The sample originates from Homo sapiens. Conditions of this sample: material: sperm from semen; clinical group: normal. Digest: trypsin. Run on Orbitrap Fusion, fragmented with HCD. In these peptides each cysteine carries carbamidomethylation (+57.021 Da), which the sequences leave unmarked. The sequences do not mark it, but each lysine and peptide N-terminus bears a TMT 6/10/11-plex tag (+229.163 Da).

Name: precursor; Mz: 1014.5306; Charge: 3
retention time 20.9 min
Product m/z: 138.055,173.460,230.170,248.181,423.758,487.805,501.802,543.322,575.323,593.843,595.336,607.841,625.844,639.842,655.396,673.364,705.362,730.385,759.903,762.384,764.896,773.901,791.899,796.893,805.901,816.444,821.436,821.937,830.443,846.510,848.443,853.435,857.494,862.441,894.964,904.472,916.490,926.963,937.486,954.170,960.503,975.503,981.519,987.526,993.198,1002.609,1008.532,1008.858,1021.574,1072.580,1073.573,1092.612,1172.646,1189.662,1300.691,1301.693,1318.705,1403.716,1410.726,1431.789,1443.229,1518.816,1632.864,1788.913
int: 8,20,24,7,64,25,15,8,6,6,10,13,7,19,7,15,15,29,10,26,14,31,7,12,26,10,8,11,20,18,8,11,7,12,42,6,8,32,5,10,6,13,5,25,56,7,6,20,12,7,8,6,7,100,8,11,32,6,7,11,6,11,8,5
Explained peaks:
* 1021.57 = y7
* 1092.61 = y8
* 1189.66 = y9
* 595.34 = y9^2
* 1318.71 = y10
* 1431.79 = y11
* 1518.82 = y12
* 1632.86 = y13
* 846.51 = b4
* 423.76 = b4^2
* 501.80 = b6^2
* 575.32 = b7^2
* 639.84 = b8^2
* 705.36 = b9^2
* 762.38 = b10^2
* 805.90 = b11^2
* 862.44 = b12^2
* 926.96 = b13^2
* 1172.65 = y9-NH3
* 1300.69 = y10-H2O
* 796.89 = b11-H2O^2
* 853.44 = b12-H2O^2
* 1788.91 = b13-CH4SO
* 993.20 = prec-CH4SO^3
* 1008.53 = prec-H2O^3
* 1008.86 = prec-NH3^3
* 655.40 = int EPAK
* 857.49 = int PAKETT
* 230.17 = whole tag
* 1301.69 = y10-H2O isotope
Sequences that fit:
1) SGKDGVM(ox)EMNSIEPAKETTTNV, probability 98%
Elemental formula: C119[13C]12H220N29[15N]3O45S2 | Intensity explained: 59% | Bonds covered: 11 of 21 | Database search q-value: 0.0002 | Protein's organism: Homo sapiens